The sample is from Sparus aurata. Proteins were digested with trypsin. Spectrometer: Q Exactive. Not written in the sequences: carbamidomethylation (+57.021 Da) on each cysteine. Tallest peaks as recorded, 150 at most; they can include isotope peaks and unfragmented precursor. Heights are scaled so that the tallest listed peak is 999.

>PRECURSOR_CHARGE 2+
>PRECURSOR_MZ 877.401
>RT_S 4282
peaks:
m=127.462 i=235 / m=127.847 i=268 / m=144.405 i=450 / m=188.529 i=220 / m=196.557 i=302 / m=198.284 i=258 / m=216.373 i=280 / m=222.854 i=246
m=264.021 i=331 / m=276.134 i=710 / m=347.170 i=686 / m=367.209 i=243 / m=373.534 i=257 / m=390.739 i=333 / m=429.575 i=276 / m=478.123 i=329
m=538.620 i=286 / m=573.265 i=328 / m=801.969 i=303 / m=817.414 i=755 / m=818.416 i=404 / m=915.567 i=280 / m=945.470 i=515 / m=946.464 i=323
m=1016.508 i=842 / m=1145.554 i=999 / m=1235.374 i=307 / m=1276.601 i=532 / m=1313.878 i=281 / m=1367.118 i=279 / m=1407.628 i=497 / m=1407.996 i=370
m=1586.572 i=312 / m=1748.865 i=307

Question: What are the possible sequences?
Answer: FQAMMEAQGVANETAR
Reliability: very strong, 99%

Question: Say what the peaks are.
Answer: y8 817.414, y9 +Q 945.470, y10 +A 1016.508, y11 +E 1145.554, y12 +M 1276.601, b2 +FQ 276.134, b3 +A 347.170, y5-NH3 573.265, y8 isotope 818.416

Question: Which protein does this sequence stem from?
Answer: Thymidine phosphorylase (TYMP, A0A671W9R7), residues 367 to 382.

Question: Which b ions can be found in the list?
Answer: b2 and b3.

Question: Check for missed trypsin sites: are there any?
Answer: No missed sites.